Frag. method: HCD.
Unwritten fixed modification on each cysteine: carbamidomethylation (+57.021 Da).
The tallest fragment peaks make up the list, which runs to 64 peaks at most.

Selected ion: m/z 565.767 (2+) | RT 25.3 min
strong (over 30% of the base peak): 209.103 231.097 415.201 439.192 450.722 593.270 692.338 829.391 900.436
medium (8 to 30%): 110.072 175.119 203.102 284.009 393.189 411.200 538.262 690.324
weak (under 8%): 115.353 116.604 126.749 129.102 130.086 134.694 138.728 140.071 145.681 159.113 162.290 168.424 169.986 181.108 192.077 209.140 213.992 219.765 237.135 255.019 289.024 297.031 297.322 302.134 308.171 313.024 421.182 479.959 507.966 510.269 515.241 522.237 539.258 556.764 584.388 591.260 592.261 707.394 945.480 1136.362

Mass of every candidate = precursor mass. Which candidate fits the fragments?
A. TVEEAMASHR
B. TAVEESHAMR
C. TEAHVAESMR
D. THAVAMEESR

Best fit: C
The counts of b and y ions that match are 2 for A, 2 for B, 14 for C and 3 for D.

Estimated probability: 0.99
Interpreted peaks:
* 175.119 = y1
* 393.189 = y3
* 522.237 = y4
* 593.270 = y5
* 692.338 = y6
* 829.391 = y7
* 415.201 = y7++
* 900.436 = y8
* 450.722 = y8++
* 515.241 = y9++
* 231.097 = b2
* 302.134 = b3
* 439.192 = b4
* 538.262 = b5
* 421.182 = b4-H2O
* 203.102 = a2
* 411.200 = a4
* 510.269 = a5
* 556.764 = prec-H2O++
* 181.108 = internal AH-CO
* 209.103 = internal AH
* 209.140 = internal HV-CO
* 237.135 = internal HV
* 308.171 = internal AHV
* 110.072 = imm(H)